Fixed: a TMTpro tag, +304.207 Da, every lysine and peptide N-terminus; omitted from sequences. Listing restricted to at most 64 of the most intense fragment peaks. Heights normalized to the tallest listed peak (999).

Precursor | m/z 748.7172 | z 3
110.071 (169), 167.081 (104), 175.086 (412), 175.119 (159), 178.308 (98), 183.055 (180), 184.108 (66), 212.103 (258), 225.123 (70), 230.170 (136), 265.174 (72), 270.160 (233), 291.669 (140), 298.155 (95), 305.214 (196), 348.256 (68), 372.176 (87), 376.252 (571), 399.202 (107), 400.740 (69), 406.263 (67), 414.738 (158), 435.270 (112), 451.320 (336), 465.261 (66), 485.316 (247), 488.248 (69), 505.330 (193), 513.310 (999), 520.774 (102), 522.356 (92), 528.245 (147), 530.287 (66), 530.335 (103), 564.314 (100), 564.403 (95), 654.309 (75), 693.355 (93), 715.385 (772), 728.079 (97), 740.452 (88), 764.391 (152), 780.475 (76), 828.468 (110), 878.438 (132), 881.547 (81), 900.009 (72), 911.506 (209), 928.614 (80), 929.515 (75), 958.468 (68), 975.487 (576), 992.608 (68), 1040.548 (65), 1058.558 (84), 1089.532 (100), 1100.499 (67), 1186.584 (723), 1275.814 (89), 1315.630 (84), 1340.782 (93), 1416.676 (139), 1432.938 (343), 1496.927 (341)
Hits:
* AHW(ox)LTEPNPNAEELFR - highly likely, 90%
PTMs: oxidation on W3
Calculated mass: 2243.1296 Da
Precursor mass error: +0.1 ppm
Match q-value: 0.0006
Protein match: Ryanodine receptor 1 (Ryr1, E9PZQ0)
Location: 3422-3437
Taxon: Mus musculus
Observed mass: 2243.130 Da
Order not shown by the fragments: L14-F15
Matched peaks: 110.071 = immonium H; 175.119 = y1; 184.108 = internal-PN-CO; 212.103 = internal-PN; 305.214 = intact tag; 348.256 = a1; 372.176 = internal-EEL; 376.252 = b1; 414.738 = b4²⁺; 435.270 = y3; 465.261 = b5²⁺; 485.316 = a2; 488.248 = y8²⁺; 513.310 = b2; 520.774 = b6-H2O²⁺; 564.314 = y4; 654.309 = internal-PNAEEL; 693.355 = y5; 715.385 = b3; 764.391 = y6; 828.468 = b4; 878.438 = y7; 911.506 = b5-H2O; 929.515 = b5; 958.468 = y8-NH3; 975.487 = y8; 1040.548 = b6-H2O; 1058.558 = b6; 1089.532 = y9; 1186.584 = y10; 1315.630 = y11; 1416.676 = y12

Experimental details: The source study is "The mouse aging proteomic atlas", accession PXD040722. Organism(s): Mus musculus. Sample conditions: strain: C57BL/6J; genotype: wild type; mixed in run: ages 6, 15, 24 and 30 months. Peptides were generated by digestion with trypsin. Note that the instrument was Orbitrap Fusion Lumos.